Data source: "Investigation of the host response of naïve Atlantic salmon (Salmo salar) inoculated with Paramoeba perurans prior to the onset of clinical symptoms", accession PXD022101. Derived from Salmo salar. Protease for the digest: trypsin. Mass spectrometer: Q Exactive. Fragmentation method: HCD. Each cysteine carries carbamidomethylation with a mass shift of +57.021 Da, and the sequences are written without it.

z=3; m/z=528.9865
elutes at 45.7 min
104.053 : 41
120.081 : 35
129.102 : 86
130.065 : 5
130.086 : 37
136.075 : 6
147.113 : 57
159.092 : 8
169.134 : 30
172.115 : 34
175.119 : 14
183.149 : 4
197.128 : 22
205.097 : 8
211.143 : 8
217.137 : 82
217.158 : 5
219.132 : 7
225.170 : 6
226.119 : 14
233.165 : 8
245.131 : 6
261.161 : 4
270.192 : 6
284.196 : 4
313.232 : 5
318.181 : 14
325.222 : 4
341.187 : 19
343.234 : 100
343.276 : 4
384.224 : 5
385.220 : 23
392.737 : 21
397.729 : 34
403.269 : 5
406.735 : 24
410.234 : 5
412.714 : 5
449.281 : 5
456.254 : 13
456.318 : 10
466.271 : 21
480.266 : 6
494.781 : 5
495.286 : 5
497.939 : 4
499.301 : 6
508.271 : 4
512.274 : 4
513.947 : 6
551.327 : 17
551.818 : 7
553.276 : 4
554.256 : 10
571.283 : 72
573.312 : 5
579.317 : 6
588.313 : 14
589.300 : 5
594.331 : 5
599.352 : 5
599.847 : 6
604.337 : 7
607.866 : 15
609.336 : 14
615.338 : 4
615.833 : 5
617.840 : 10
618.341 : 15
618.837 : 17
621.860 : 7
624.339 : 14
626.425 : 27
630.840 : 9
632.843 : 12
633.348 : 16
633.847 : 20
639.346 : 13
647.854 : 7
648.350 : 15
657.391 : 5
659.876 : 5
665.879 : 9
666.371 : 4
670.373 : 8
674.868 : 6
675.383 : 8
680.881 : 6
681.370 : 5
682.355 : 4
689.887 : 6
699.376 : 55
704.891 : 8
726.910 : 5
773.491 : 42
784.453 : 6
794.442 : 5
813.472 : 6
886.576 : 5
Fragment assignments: 120.08 is immonium F; 129.10 is y1-H2O; 130.09 is y1-NH3; 147.11 is y1; 169.13 is internal PV-CO; 183.15 is internal LP-CO; 197.13 is internal PV; 205.10 is internal FG; 211.14 is internal LP; 233.17 is internal IF-CO; 261.16 is internal IF; 270.19 is b2; 284.20 is internal GLL; 318.18 is internal IFG; 325.22 is y3-H2O; 341.19 is b6-H2O++; 343.23 is y3; 385.22 is b3; 397.73 is b7-H2O++; 406.74 is b7++; 456.25 is b4; 456.32 is y4; 480.27 is b8++; 553.28 is b5-H2O; 554.26 is b5-NH3; 571.28 is b5; 621.86 is b11++; 626.43 is y6; 681.37 is b6-H2O; 682.36 is b6-NH3; 699.38 is b6; 773.49 is y7; 794.44 is b7-H2O; 886.58 is y8
Proposed peptide: RLDADKIFGLLPVK
Reliability: 99%
Modifications: none
Calculated monoisotopic mass: 1583.9399 Da
Precursor error: -1.4 ppm
Matched intensity: 54%
Bonds covered: 10 of 13
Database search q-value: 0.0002
From protein: Alpha-2-macroglobulin (LOC106580921, A0A1S3NRT6)
Protein positions: 628-641
Neutral mass: 1583.938 Da
Stretches of unproven order: R1-L2, G9-L10, P12-V13